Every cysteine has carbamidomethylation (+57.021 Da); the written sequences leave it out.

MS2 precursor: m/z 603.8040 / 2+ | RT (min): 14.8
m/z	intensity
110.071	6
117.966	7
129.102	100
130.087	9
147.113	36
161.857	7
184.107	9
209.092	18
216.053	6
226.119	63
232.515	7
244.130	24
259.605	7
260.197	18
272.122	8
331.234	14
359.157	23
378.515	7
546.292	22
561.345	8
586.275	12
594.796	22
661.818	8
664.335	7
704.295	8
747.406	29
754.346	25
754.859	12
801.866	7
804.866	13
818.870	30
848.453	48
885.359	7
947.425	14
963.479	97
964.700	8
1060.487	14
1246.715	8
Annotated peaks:
- 147.113: y1
- 260.197: y2
- 331.234: y3
- 561.345: y5
- 747.406: y7
- 848.453: y8
- 963.479: y9
- 546.292: y10++
- 244.130: b2
- 359.157: b3
- 947.425: b9
- 1060.487: b10
- 129.102: y1-H2O
- 130.087: y1-NH3
- 226.119: b2-H2O
- 594.796: precursor-H2O++
Candidate peptides:
1) DKDTGEMVALK: 99%
Chemical formula: C50H87N13O19S | Bond coverage: 8 of 10 | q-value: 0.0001 | Protein's organism: Homo sapiens

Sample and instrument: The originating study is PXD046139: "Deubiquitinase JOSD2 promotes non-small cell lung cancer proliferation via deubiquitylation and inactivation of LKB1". organism=Homo sapiens. The digest was prepared with trypsin. For these measurements the instrument was Q Exactive Plus and fragmentation was done by HCD.